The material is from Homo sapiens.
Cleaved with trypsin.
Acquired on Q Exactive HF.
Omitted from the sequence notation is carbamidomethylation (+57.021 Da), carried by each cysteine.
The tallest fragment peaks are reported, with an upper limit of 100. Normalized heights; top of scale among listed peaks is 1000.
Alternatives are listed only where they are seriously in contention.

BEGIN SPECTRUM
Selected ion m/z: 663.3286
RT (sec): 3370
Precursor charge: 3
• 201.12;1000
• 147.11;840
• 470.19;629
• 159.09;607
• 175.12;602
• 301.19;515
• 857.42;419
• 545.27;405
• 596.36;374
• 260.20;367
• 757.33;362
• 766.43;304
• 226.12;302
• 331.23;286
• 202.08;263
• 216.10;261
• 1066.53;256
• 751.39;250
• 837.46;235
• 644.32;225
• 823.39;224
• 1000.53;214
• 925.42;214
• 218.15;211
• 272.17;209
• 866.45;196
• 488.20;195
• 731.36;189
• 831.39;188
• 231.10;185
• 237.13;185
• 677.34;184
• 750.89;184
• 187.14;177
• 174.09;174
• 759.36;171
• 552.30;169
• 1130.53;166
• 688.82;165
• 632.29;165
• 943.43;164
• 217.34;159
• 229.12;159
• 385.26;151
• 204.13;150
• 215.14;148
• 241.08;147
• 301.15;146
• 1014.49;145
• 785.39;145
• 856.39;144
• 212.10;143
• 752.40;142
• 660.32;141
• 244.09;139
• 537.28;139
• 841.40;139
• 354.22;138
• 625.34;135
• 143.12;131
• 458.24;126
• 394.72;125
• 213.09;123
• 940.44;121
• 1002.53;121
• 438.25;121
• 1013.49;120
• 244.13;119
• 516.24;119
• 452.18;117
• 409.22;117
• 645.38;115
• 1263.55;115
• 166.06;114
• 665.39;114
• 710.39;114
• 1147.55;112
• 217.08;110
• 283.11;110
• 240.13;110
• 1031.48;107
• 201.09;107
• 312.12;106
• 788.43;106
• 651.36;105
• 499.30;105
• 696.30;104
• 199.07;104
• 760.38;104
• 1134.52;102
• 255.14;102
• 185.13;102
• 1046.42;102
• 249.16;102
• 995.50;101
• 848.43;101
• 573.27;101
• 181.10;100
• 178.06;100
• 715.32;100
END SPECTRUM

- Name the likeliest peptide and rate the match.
  - EDKDPQKM[Oxidation]YATIYELK	99%

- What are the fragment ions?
  y1: 147.11
b4-H2O: 470.19
y2: 260.20
y6: 766.43
y12++ iso1: 751.39
y7: 837.46
b7-H2O: 823.39
y8: 1000.53
b4: 488.20
y12++: 750.89
y4: 552.30
y9-NH3: 1130.53
b14-NH3++: 856.39
b7: 841.40
y5: 665.39
y9: 1147.55
a2: 217.08

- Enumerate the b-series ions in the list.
  b4 and b7.

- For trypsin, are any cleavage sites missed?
  The chain stayed uncut after K3 and K7, which makes 2.

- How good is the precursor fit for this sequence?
  Expected m/z 663.3276; deviation +1.6 ppm.

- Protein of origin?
  Neutrophil gelatinase-associated lipocalin (LCN2, P80188), residues 64 to 79.